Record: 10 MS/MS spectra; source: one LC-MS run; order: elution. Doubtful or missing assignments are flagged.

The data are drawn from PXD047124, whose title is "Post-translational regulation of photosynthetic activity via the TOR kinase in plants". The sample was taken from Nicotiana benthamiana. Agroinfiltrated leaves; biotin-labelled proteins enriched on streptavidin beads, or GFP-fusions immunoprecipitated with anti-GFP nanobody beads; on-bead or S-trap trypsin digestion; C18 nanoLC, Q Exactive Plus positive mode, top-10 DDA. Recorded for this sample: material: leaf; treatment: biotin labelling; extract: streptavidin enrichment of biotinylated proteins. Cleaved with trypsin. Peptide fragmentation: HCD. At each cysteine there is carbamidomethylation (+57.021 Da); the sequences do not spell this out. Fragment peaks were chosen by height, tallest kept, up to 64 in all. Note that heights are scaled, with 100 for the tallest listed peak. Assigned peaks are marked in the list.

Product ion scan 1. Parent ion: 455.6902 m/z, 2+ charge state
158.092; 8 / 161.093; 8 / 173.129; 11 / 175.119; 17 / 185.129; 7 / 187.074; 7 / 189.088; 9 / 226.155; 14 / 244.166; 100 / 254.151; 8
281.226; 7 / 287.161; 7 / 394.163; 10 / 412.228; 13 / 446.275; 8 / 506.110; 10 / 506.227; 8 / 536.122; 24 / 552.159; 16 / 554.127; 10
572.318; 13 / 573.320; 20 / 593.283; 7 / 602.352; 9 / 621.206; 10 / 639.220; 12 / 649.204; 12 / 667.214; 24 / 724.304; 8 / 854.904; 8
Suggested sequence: unidentified

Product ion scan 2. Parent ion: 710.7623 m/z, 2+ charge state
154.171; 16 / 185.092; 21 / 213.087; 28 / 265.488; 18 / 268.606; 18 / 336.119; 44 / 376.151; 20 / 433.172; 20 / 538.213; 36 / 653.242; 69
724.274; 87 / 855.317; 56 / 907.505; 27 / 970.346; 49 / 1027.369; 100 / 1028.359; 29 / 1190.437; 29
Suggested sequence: unidentified

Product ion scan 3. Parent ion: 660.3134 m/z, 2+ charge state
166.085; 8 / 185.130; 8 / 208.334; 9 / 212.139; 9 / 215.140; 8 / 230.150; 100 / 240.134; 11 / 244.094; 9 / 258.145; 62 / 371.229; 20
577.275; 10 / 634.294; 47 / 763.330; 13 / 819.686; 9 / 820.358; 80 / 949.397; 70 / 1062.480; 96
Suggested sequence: unknown

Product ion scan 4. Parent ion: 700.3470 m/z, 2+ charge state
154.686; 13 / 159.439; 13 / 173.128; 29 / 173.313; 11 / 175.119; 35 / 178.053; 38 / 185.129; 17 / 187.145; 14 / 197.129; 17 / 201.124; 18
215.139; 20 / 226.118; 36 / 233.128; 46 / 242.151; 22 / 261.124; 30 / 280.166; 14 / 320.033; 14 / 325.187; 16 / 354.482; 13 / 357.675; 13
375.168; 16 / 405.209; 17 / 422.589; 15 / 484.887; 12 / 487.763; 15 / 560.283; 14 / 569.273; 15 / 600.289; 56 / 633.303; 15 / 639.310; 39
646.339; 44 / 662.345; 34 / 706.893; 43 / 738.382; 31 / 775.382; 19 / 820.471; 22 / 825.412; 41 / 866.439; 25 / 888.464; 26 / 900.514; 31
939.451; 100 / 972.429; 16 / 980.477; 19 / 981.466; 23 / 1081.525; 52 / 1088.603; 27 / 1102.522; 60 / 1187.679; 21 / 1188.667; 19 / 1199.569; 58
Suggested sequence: unassigned

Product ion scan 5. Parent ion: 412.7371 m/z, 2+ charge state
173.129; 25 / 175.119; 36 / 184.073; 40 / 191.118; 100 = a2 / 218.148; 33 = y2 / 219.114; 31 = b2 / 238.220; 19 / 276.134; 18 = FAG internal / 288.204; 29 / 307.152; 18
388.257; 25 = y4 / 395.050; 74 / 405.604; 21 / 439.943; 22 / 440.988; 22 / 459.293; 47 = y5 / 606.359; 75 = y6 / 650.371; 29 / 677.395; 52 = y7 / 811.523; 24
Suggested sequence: FAFAGLAK
ID confidence: good, 85%
Next best: FAFAALGK (speculative, 10%)
The evidence is split between these peptides.
Modifications: none | Calculated mass: 823.4592 Da | Precursor mass error: +0.5 ppm

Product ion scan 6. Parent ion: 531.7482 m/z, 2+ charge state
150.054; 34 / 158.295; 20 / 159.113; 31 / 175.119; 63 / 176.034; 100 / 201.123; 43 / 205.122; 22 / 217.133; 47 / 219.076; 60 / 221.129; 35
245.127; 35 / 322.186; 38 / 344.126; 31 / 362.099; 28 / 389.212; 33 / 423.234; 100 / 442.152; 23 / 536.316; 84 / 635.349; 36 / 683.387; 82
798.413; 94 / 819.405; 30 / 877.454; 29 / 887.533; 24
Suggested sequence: unidentified

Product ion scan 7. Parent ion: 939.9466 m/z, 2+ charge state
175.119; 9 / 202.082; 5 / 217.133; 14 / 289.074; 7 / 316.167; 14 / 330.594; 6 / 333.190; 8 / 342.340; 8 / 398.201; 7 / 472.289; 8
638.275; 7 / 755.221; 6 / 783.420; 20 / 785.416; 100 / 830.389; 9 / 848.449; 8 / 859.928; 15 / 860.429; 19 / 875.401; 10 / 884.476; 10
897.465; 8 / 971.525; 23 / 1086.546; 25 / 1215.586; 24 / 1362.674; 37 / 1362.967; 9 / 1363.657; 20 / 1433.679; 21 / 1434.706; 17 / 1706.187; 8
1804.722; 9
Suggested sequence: unidentified

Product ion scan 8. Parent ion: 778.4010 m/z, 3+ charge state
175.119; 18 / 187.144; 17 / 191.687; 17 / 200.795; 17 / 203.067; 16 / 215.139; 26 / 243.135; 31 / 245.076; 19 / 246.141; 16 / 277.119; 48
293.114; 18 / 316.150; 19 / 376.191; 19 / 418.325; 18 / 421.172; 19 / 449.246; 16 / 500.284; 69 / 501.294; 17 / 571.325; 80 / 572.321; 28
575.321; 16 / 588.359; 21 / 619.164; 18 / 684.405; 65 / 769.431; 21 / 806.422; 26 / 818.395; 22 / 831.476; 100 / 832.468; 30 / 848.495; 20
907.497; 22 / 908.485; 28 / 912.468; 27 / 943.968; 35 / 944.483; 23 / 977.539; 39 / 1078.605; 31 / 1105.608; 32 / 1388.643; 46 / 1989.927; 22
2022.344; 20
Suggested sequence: not identified

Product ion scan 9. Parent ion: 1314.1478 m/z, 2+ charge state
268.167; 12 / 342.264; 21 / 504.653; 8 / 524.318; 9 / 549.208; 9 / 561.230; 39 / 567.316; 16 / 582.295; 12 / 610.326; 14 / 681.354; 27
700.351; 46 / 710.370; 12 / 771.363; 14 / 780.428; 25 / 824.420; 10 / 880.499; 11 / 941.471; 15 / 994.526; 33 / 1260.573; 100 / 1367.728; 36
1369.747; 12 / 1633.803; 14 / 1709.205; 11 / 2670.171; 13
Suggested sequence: no peptide assigned

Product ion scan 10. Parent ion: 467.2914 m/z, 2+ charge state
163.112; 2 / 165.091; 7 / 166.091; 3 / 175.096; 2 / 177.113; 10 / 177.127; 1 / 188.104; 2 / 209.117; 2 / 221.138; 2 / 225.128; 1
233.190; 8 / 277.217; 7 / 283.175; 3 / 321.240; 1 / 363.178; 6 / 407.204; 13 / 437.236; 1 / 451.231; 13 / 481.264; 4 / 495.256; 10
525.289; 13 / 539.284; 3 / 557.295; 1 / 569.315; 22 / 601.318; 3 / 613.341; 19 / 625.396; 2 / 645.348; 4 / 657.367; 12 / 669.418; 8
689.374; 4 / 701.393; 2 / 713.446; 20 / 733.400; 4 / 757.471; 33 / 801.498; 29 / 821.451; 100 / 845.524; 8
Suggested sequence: not identified